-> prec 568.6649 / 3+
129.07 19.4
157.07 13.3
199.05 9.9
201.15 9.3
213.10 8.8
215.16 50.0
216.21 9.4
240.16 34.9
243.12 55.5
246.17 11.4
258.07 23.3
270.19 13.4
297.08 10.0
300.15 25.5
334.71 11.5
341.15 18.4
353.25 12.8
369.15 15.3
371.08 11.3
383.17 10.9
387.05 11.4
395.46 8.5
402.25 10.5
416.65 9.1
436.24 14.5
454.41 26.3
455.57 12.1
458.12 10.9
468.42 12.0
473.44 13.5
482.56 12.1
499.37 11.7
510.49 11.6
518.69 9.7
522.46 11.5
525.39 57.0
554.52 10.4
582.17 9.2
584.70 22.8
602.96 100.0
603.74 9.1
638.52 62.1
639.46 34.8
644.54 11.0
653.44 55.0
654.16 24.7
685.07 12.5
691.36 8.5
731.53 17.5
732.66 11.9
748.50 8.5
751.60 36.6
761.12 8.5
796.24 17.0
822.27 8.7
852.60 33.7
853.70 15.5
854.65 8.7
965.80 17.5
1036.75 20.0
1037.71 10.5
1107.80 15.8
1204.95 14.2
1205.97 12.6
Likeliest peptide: IEGVTPAALTLLAAHAR (confident, 99%)
Formula: C76H130N22O22
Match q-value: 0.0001
Measured neutral mass: 1702.973 Da
Residues the ladder does not order: L9-T10, A14-H15, A16-R17
Peak labels:
y12++: 602.96
y6: 638.52
y5: 525.39
b2: 243.12
y13++: 653.44
a2: 215.16
y7: 751.60
y8 or b9: 852.60
y4: 454.41
b3: 300.15
y10: 1036.75
y9: 965.80
y15++: 731.53
y16++: 796.24
y11: 1107.80
y12: 1204.95
y12 13C: 1205.97
b10-H2O++: 468.42
y2: 246.17
y13-H2O++: 644.54
y10 13C: 1037.71
y11++: 554.52

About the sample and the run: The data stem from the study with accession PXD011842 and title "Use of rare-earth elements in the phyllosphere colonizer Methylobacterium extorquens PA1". The sample was prepared from Methylorubrum extorquens PA1. Experimental condition: strain: PA1; material: bacterial cells. The digestion used trypsin. Fragmentation by HCD; spectra measured on Orbitrap Fusion. MS2 resolution: low (0.5 m/z tolerance).